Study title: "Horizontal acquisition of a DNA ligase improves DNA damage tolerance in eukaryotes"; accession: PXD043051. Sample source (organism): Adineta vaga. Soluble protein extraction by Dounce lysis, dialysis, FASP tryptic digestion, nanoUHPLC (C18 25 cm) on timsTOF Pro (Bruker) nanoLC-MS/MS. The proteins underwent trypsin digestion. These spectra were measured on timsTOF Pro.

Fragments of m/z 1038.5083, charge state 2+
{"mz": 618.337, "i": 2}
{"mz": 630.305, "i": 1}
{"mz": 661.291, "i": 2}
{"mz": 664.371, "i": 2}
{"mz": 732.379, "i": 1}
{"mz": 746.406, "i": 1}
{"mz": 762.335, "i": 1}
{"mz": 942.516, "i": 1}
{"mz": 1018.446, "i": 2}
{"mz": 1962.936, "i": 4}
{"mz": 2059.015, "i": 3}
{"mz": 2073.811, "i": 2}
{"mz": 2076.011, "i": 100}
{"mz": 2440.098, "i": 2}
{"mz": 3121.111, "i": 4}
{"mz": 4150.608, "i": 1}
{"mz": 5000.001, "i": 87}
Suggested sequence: IPEGPAVDESSYVNPQAFR (prob. 60%) or something unlisted (prob. 40%)
Observed mass: 2075.002 Da
Fragment matches: {"618.337": "y5", "664.371": "b7", "732.379": "y6", "1962.936": "y18", "2076.011": "parent"}